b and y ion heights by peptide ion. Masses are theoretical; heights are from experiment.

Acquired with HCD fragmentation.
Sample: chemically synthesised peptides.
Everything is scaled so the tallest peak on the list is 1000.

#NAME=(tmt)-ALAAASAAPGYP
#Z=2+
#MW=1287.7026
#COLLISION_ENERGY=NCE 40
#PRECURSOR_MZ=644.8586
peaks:
116.071 = 570 [y1],
279.134 = 190 [y2],
301.207 = 320 [b1],
336.155 = 90 [y3],
414.291 = 450 [b2],
433.208 = 110 [y4],
485.328 = 740 [b3],
556.366 = 990 [b4],
627.403 = 910 [b5],
714.435 = 1000 [b6],
785.472 = 640 [b7],
856.509 = 620 [b8],
1010.583 = 70 [b10]

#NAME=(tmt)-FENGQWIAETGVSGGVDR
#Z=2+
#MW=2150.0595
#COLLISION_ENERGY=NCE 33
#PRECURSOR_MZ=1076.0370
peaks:
175.119 = 1000 [y1],
377.239 = 455 [b1],
503.257 = 182 [y5],
506.281 = 545 [b2],
590.289 = 273 [y6],
620.324 = 364 [b3],
677.346 = 182 [b4],
746.379 = 273 [y8],
805.404 = 636 [b5],
847.427 = 545 [y9],
976.469 = 273 [y10],
991.484 = 636 [b6],
1047.506 = 727 [y11],
1104.568 = 545 [b7],
1160.591 = 364 [y12],
1175.605 = 273 [b8],
1304.647 = 364 [b9],
1346.670 = 364 [y13],
1531.750 = 182 [y15],
1645.793 = 91 [y16]

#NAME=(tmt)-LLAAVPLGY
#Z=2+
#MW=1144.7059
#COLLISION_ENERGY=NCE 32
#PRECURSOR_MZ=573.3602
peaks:
182.081 = 80 [y1],
239.103 = 90 [y2],
343.254 = 40 [b1],
352.187 = 30 [y3],
449.239 = 250 [y4],
456.338 = 50 [b2],
527.375 = 110 [b3],
598.413 = 660 [b4],
697.481 = 1000 [b5],
907.618 = 70 [b7],
964.639 = 20 [b8]

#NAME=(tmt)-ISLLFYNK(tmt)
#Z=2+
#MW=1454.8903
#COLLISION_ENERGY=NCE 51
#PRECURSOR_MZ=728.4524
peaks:
343.254 = 540 [b1],
376.276 = 130 [y1],
430.286 = 1000 [b2],
490.319 = 100 [y2],
543.370 = 400 [b3],
653.382 = 60 [y3],
656.454 = 150 [b4],
800.450 = 20 [y4],
803.523 = 20 [b5]

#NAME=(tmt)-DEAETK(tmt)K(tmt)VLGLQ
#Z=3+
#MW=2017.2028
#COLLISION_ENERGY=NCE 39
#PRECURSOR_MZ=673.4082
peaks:
147.076 = 882 [y1],
260.160 = 176 [y2],
317.182 = 44 [y3],
345.197 = 1000 [b1],
430.266 = 73 [y4],
474.240 = 573 [b2],
545.277 = 294 [b3],
566.816 = 235 [b6^2],
622.429 = 73 [y7^2],
672.953 = 250 [y8^2],
737.474 = 88 [y9^2],
745.445 = 206 [b7^2],
775.367 = 103 [b5],
794.979 = 162 [b8^2],
837.514 = 279 [y11^2],
851.521 = 103 [b9^2],
880.032 = 176 [b10^2],
886.592 = 147 [y6],
936.574 = 59 [b11^2]

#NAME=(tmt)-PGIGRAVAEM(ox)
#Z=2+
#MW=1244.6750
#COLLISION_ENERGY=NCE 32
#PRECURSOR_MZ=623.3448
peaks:
166.053 = 410 [y1],
295.096 = 90 [y2],
355.729 = 170 [b5^2],
366.133 = 80 [y3],
384.244 = 110 [b2],
391.248 = 90 [b6^2],
440.782 = 150 [b7^2],
476.301 = 150 [b8^2],
497.328 = 190 [b3],
540.822 = 1000 [b9^2],
554.350 = 50 [b4],
880.557 = 70 [b7],
919.467 = 50 [y9],
1080.636 = 70 [b9]